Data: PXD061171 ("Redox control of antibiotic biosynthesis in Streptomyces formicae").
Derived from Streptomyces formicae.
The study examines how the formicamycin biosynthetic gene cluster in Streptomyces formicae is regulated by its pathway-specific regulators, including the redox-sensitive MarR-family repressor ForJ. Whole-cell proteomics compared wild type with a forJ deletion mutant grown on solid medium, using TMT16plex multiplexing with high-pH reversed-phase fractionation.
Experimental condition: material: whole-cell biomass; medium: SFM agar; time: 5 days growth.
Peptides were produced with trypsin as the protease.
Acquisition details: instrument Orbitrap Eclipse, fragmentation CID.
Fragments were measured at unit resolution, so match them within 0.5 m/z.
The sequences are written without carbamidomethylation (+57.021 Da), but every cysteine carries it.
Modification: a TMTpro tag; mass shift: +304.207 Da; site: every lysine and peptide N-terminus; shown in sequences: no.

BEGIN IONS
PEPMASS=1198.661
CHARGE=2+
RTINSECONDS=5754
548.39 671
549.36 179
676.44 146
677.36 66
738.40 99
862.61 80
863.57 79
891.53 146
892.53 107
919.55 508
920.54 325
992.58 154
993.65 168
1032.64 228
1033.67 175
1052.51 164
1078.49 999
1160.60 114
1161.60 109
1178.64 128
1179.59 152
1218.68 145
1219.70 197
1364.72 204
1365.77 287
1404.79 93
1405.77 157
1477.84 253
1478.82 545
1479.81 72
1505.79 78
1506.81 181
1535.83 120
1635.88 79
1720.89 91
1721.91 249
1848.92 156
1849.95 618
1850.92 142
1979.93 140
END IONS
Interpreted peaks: y2 +PK 548.39, y4 +GA 676.44, y6 +GE 862.61, y7 +G 919.55, y8 +I 1032.64, y9 +W 1218.68, y10 +W 1404.79, y11 +T 1505.79, b6 891.53, b7 +T 992.58, b8 +W 1178.64, b9 +W 1364.72, b10 +I 1477.84, b13 +GGE 1720.89, b15 +GA 1848.92, b8-H2O 1160.60, a11 1506.81, y2 M+1 549.36, y4 M+1 677.36, b6 M+1 892.53, y7 M+1 920.54, y8 M+1 1033.67
Proposed sequence: ISGSLETWWIGGEGAPK
Probability: 99%
Intensity explained: 49%; Order taken from the database: I1-E6, G12-E13, G14-A15, P16-K17